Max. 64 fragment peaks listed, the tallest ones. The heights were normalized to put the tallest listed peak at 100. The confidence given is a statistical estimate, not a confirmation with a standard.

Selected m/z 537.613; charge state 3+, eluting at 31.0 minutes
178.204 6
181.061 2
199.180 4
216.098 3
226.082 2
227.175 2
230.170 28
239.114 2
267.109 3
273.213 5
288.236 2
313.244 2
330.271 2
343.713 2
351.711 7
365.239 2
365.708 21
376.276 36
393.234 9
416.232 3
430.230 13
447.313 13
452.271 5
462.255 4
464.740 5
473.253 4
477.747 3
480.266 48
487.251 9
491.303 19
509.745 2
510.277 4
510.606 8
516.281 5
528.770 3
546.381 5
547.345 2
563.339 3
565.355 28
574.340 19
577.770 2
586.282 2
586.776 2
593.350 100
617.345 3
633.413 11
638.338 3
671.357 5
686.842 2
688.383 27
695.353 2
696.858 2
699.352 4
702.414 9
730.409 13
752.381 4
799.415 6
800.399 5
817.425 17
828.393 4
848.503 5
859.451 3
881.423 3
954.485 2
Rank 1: [+229.1629]-YSLHENM[+15.9949]DK[+229.1629] (confidence 99%)
Modified residues: a TMT 6/10/11-plex tag on the N-terminus, oxidation on M7 and a TMT 6/10/11-plex tag on K9; Share of listed intensity explained: 75%; From protein: Monoacylglycerol lipase ABHD6 (Abhd6, Q8R2Y0); Precursor neutral mass: 1609.817 Da; Order taken from the database: none
Fragment ions: b3 at 593.350; b2 at 480.266; y1 at 376.276; cleaved tag at 230.170; a3 at 565.355; y4-CH4SO at 688.383; b4^2+ at 365.708; y2 at 491.303; y3-CH4SO at 574.340; y5-CH4SO at 817.425; b4 at 730.409; b5^2+ at 430.230; b6^2+ at 487.251; a4 at 702.414; b1 at 393.234; parent-CH4SO^3+ at 516.281; a2 at 452.271; b2-H2O at 462.255; y4 at 752.381; y3 at 638.338; b5 at 859.451; y5 at 881.423; int. HE at 267.109; y6-CH4SO^2+ at 477.747; int. HE-CO at 239.114; a1 at 365.239; y6^2+ at 509.745; y6-CH4SO at 954.485

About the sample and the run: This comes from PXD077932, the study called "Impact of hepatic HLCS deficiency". Organism: Mus musculus. Sample conditions: run type: fraction series; material: liver; genotype: Hlcs floxed; time: 24 h fasted; tmt mix: eGFP-injected control and iCre-injected Hlcs liver knockout; fraction: 13. The peptides result from digestion with trypsin. Acquisition details: instrument Orbitrap Fusion Lumos, fragmentation HCD.